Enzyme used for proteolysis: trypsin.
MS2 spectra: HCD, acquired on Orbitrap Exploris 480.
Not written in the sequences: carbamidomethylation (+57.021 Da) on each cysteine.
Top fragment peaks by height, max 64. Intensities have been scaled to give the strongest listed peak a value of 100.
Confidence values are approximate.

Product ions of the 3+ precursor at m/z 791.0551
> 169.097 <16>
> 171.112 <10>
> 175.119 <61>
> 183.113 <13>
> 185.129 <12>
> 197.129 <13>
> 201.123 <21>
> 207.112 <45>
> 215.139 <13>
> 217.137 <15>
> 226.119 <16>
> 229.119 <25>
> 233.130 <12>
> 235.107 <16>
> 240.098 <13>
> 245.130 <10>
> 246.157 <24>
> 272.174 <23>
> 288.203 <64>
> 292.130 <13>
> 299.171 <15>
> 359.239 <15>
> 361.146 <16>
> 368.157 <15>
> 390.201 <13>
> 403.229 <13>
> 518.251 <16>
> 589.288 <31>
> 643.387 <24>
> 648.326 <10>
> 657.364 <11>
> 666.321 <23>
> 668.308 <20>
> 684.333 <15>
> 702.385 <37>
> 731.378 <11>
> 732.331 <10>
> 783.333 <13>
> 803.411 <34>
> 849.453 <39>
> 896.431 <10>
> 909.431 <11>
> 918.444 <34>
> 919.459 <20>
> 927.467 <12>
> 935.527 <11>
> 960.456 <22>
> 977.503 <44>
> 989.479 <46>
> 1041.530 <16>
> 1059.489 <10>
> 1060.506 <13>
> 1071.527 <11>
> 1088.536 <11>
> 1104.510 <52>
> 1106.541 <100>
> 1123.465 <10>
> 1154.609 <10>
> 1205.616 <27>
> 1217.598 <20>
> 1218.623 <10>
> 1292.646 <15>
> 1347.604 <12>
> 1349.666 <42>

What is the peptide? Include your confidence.
EQQLNALEVEIDADCGNIIAR (confident, 99%)

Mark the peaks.
175.119 [y(1)] | 240.098 [b(2)-H2O] | 246.157 [y(2)] | 299.171 [internal LNA] | 359.239 [y(3)] | 368.157 [b(3)-H2O] | 643.387 [y(6)] | 666.321 [b(6)-H2O] | 684.333 [b(6)] | 803.411 [y(7)] | 909.431 [b(8)-NH3] | 918.444 [y(8)] | 989.479 [y(9)] | 1104.510 [y(10)] | 1217.598 [y(11)]

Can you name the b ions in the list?
b6.

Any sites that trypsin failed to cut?
Zero.